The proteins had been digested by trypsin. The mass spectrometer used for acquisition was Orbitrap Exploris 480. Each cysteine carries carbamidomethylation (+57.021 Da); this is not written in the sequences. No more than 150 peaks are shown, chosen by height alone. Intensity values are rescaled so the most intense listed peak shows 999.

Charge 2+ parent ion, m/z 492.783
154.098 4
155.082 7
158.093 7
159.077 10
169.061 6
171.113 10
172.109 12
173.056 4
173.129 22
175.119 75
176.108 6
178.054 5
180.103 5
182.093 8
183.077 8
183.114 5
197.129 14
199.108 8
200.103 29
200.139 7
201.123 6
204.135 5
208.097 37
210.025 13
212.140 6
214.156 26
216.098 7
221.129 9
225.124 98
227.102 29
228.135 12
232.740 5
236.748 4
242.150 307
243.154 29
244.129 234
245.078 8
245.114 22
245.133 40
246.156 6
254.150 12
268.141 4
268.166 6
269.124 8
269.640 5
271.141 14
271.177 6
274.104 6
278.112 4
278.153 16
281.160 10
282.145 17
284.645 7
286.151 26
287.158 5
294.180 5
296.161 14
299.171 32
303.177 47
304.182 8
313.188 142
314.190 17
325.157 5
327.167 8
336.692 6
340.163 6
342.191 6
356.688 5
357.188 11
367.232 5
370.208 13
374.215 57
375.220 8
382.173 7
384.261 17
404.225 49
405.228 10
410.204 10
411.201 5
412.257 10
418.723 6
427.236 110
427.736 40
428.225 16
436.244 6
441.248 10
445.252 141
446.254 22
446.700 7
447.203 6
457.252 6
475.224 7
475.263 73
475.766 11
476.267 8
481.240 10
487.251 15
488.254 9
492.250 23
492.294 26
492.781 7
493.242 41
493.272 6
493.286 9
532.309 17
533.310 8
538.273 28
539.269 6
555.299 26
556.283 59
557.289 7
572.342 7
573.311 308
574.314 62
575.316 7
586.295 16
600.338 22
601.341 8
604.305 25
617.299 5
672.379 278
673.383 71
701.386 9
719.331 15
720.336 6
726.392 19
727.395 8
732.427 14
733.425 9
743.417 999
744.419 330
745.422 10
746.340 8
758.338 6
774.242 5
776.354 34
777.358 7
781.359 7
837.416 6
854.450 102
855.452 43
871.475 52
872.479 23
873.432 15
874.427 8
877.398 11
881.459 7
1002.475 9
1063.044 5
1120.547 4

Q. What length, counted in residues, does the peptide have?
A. The peptide is 9 residues long.

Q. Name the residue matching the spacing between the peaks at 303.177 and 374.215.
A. The gap comes to 71.038. The residue that fits is alanine (A), residue mass 71.037.

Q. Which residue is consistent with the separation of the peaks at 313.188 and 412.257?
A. The spacing of 99.069 matches valine (V), whose residue mass is 99.068.

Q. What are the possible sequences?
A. LQAVQAAQR
Confidence in the match: 0.99

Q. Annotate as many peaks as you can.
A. [(158.093, "y1-NH3"), (171.113, "int AV"), (172.109, "int QA-CO"), (175.119, "y1"), (200.103, "int QA"), (200.139, "int VQ-CO"), (214.156, "a2"), (225.124, "b2-NH3"), (228.135, "int VQ"), (242.150, "b2"), (243.154, "b2 iso1"), (271.141, "int QAA"), (286.151, "y2-NH3"), (287.158, "y5^2"), (296.161, "b3-NH3"), (299.171, "int QAV"), (303.177, "y2"), (304.182, "y2 iso1"), (313.188, "b3"), (314.190, "b3 iso1"), (336.692, "y6^2"), (357.188, "y3-NH3"), (370.208, "int AVQA"), (374.215, "y3"), (375.220, "y3 iso1"), (384.261, "a4"), (412.257, "b4"), (428.225, "y4-NH3"), (436.244, "y8^2"), (445.252, "y4"), (446.254, "y4 iso1"), (492.781, "precursor^2"), (556.283, "y5-NH3"), (557.289, "y5-NH3 iso1"), (573.311, "y5"), (574.314, "y5 iso1"), (575.316, "y5 iso2"), (672.379, "y6"), (673.383, "y6 iso1"), (726.392, "y7-NH3"), (727.395, "y7-NH3 iso1"), (743.417, "y7"), (744.419, "y7 iso1"), (745.422, "y7 iso2"), (854.450, "y8-NH3"), (855.452, "y8-NH3 iso1"), (871.475, "y8"), (872.479, "y8 iso1")]

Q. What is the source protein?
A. Uncharacterized protein (CHLRE_13g562526v5, A0A2K3CZ05), residues 450 to 458.

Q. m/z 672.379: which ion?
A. At m/z 672.379: y6, corresponding to the last 6 residues (VQAAQR), charge 1+.

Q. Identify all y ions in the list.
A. y1, y2, y3, y4, y5, y6, y7 and y8.